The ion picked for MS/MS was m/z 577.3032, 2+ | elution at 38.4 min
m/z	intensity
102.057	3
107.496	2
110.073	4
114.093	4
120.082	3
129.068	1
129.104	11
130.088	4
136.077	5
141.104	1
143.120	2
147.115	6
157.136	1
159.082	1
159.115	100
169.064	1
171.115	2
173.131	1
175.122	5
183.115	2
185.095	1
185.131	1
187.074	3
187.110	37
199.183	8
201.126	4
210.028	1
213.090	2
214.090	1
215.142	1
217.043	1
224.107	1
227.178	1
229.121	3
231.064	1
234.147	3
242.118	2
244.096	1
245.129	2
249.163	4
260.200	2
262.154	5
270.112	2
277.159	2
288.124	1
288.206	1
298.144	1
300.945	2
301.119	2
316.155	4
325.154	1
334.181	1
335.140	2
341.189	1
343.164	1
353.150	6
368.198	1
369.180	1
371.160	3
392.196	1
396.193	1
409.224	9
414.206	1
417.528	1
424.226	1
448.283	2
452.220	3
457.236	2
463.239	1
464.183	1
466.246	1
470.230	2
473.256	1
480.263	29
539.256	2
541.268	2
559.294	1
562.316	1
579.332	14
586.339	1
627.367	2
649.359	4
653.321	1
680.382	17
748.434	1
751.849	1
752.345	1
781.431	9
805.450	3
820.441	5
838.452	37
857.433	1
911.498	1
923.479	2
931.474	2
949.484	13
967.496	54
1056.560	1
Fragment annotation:
175.12  y1
262.15  y2
409.22  y3
480.26  y4
579.33  y5
680.38  y6
781.43  y7
838.45  y8
967.50  y9
187.11  b2
316.16  b3
245.13  y2-NH3
392.20  y3-NH3
463.24  y4-NH3
820.44  y8-H2O
949.48  y9-H2O
298.14  b3-H2O
159.12  a2
143.12  int(VA-CO)
169.06  int(EG-H2O)
171.12  int(VA)
173.13  int(TV-CO)
183.12  int(TV-H2O)
187.07  int(EG)
201.13  int(TV)
229.12  int(VE)
270.11  int(EGT-H2O)
288.12  int(EGT)
102.06  immonium E
120.08  immonium F
Peptide matches:
  SVEGTTVAFSR (confident, 99%)
Mods: none
Chemical formula: C49H80N14O18
Theoretical neutral mass: 1152.5775 Da
Precursor error: +12.4 ppm
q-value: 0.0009
Neutral mass: 1152.592 Da
Residues whose order the peaks leave open: S1-V2

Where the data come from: Recorded for this sample: material: bacterial cells; medium: meat simulation medium; time: exponential growth phase. Digestion enzyme: trypsin. Fragmentation was carried out by HCD, with Q Exactive HF-X as the instrument.